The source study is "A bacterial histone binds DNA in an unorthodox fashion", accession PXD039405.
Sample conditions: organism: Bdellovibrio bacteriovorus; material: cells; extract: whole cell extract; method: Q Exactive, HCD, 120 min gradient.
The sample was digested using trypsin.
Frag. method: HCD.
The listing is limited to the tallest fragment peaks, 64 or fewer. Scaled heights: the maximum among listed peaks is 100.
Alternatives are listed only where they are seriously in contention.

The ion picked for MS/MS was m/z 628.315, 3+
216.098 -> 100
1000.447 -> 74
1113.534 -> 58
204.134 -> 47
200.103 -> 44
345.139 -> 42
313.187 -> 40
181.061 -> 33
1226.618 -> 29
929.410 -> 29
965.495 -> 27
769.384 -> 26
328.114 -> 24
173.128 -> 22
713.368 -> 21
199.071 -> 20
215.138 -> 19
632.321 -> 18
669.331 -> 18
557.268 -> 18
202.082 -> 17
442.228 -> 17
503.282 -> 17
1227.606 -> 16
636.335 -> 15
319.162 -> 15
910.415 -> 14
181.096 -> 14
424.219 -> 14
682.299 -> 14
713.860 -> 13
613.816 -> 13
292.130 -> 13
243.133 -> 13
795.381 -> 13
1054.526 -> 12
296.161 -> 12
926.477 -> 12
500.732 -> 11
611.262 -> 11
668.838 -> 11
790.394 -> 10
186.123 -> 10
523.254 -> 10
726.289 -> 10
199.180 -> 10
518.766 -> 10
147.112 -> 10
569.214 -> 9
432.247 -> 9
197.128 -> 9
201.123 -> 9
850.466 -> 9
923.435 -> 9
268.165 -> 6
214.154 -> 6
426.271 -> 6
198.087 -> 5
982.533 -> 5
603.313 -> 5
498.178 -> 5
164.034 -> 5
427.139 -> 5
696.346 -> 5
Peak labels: 216.10 b2; 1000.45 y9; 1113.53 y10; 204.13 y2; 200.10 internal AQ; 345.14 b3; 313.19 internal LAQ; 1226.62 y11; 929.41 y8; 769.38 y7; 328.11 b3-NH3; 713.37 y13^2; 199.07 b2-NH3; 215.14 internal EL-CO; 632.32 y6; 669.33 y12-NH3^2; 557.27 y10^2; 442.23 internal QELA; 503.28 y5; 319.16 y3; 613.82 y11^2; 243.13 internal EL; 500.73 y9^2; 668.84 y12-H2O^2; 186.12 y2-H2O; 147.11 y1; 432.25 y4; 426.27 internal LAQI; 198.09 b2-H2O; 498.18 internal AC(cam)HE; 427.14 internal C(cam)HE
Candidates: {"SQELAQIIAC(cam)HEALDGK": 0.99}
Monoisotopic mass: 1881.9255 Da | From protein: Uncharacterized protein (Bd2383, Q6MKK5) | Position in protein: 31-47 | Specificity: one end was not made by the enzyme